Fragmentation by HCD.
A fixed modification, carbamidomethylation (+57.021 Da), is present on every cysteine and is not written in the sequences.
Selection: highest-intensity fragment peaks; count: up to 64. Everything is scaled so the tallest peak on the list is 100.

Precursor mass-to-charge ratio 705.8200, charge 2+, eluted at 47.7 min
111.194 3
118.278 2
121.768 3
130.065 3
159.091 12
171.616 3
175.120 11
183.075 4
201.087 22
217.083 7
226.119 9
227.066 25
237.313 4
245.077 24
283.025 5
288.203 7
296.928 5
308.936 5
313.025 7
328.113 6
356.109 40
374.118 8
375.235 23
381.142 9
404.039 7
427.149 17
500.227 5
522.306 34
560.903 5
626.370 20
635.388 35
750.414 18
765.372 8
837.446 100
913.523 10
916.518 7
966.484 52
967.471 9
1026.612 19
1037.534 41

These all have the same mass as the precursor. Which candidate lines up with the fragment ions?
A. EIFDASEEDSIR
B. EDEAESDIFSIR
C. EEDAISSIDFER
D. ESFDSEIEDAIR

Option B.

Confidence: near certain, 99%
What each peak is:
| m/z | ion |
|---|---|
| 175.12 | y1 |
| 288.20 | y2 |
| 375.24 | y3 |
| 522.31 | y4 |
| 635.39 | y5 |
| 750.41 | y6 |
| 837.45 | y7 |
| 966.48 | y8 |
| 1037.53 | y9 |
| 245.08 | b2 |
| 374.12 | b3 |
| 227.07 | b2-H2O |
| 356.11 | b3-H2O |
| 427.15 | b4-H2O |
| 217.08 | a2 |
| 183.08 | int(EA-H2O) |
| 201.09 | int(EA) |